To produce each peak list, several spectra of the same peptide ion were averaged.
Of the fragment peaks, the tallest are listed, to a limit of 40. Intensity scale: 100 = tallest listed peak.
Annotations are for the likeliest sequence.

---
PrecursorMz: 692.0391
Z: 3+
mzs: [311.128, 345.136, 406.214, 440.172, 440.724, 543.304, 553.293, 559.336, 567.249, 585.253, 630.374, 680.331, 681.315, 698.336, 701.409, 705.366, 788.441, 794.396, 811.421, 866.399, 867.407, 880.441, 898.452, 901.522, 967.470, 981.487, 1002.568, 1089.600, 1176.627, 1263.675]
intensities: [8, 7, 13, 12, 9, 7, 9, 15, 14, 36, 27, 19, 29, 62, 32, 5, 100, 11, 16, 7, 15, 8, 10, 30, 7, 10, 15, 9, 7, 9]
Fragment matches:
b3-NH3+	311.128
int(SAAD)	345.136
b4-NH3+	440.172
y5+	559.336
b5-H2O+	567.249
b5+	585.253
y6+	630.374
b6-H2O+	680.331
b6-NH3+	681.315
b6+	698.336
y7+	701.409
y8+	788.441
b7-NH3+	794.396
b7+	811.421
b8-H2O+	880.441
b8+	898.452
y9+	901.522
b9-H2O+	967.470
y10+	1002.568
y11+	1089.600
y12+	1176.627
Best match: QQAEQLLSSSTLSAADLLAK
Certainty: firm
Alternatives: -
Monoisotopic mass: 2073.0954 Da
Share of listed intensity explained: 85%
Bond coverage: 11 of 19
Order not shown by the fragments: Q1-Q5, D16-K20

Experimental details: Sample origin: Zea mays. Fragmentation technique: CID.